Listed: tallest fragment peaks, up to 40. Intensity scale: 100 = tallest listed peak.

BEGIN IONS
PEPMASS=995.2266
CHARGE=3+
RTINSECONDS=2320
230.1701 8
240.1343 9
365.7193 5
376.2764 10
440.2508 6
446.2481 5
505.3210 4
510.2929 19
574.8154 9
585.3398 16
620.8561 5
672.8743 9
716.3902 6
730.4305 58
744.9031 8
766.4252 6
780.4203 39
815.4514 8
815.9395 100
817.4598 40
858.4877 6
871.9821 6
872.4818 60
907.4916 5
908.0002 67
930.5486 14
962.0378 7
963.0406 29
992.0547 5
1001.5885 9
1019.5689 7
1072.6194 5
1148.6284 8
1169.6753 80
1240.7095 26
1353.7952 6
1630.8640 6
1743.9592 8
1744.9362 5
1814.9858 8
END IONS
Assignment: [+229.1629]-TDK[+229.1629]TDEPVSGAAIAPAALSPQEK[+229.1629]
How sure: near certain, 99%
Modifications: a TMT 6/10/11-plex tag on the N-terminus, a TMT 6/10/11-plex tag on K3 and a TMT 6/10/11-plex tag on K23
Molecular formula: C122[13C]12H222N29[15N]3O43
Monoisotopic mass: 2982.6482 Da
Mass error: +3.3 ppm
Share of listed intensity explained: 90%
Taxon: Rattus norvegicus
Stretches of unproven order: T1-D2, K3-D5, P7-V8, P20-Q21
Peak labels:
| m/z | ion |
|---|---|
| 230.1701 | intact tag |
| 240.1343 | internal APA |
| 365.7193 | y4++ |
| 376.2764 | y1 |
| 440.2508 | internal PAALS |
| 446.2481 | b2 |
| 505.3210 | y2 |
| 510.2929 | b5++ |
| 574.8154 | b6++ |
| 585.3398 | y9++ |
| 620.8561 | y10++ |
| 672.8743 | b8++ |
| 716.3902 | b9++ |
| 730.4305 | y4 |
| 744.9031 | b10++ |
| 780.4203 | b11++ |
| 815.9395 | b12++ |
| 817.4598 | y5 |
| 872.4818 | b13++ |
| 908.0002 | b14++ |
| 930.5486 | y6 |
| 992.0547 | b16++ |
| 1001.5885 | y7 |
| 1019.5689 | b5 |
| 1072.6194 | y8 |
| 1148.6284 | b6 |
| 1169.6753 | y9 |
| 1240.7095 | y10 |
| 1353.7952 | y11 |
| 1630.8640 | b12 |
| 1743.9592 | b13 |
| 1814.9858 | b14 |

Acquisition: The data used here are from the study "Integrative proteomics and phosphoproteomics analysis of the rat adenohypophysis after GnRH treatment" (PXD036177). Source species: Rattus norvegicus. Recorded for this sample: material: adenohypophysis; multiplexed conditions: negative control and GnRH (gonadorelin) treated. Digestion of the proteins employed trypsin. MS/MS on Q Exactive HF, fragmentation by HCD.